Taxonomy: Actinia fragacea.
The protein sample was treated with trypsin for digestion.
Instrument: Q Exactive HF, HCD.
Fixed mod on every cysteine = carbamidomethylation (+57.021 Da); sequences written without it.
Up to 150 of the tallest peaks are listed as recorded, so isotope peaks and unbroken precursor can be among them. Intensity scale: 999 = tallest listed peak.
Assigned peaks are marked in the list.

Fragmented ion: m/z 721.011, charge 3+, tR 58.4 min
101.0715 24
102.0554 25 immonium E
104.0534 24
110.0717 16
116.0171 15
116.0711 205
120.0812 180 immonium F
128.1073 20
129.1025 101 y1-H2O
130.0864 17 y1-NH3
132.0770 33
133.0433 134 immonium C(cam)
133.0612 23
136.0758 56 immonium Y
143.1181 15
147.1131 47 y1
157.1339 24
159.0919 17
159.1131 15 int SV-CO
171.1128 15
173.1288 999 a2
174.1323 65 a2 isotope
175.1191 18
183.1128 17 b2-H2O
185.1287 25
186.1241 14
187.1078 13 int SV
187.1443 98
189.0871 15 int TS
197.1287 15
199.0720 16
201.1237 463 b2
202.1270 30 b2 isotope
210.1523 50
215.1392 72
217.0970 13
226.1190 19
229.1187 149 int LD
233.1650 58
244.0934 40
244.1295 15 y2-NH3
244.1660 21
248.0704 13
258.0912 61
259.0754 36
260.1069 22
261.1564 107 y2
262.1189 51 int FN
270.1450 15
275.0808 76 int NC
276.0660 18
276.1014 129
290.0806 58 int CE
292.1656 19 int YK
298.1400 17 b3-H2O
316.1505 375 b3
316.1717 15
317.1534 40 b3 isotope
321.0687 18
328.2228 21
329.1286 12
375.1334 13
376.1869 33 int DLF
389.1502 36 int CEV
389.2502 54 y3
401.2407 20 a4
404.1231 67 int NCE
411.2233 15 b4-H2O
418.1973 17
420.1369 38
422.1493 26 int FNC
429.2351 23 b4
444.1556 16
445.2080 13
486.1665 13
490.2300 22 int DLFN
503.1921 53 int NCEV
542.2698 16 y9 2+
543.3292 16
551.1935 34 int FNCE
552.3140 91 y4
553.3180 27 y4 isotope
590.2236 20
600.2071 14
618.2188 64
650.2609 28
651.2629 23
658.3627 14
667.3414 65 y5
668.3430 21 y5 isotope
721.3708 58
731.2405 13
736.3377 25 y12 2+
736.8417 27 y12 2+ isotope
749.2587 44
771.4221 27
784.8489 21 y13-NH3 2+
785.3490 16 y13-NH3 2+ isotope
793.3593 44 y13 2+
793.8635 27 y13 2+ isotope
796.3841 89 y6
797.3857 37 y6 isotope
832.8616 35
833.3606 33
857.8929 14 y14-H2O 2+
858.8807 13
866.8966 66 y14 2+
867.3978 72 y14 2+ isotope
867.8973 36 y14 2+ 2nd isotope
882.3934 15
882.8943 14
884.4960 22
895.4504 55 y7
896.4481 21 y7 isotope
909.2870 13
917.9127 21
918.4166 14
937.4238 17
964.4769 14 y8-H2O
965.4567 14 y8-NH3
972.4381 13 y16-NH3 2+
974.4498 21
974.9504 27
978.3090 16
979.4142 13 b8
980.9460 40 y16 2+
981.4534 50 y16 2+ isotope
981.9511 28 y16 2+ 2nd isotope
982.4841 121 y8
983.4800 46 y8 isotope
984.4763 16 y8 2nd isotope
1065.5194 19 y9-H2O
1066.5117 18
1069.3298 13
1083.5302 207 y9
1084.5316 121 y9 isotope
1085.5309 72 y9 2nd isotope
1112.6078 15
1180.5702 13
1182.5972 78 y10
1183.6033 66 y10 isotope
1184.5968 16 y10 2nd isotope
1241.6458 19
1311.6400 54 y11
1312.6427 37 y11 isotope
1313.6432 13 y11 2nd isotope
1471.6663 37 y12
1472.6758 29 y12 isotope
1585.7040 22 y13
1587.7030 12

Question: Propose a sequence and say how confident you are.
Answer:
1. SLDLFNCEVTSVEDYKNK: confident

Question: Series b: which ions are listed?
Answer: b2, b3, b4 and b8.

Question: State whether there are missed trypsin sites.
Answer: Yes: after K16 (1 in all).

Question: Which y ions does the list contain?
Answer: y1, y2, y3, y4, y5, y6, y7, y8, y9, y10, y11, y12, y13, y14 and y16.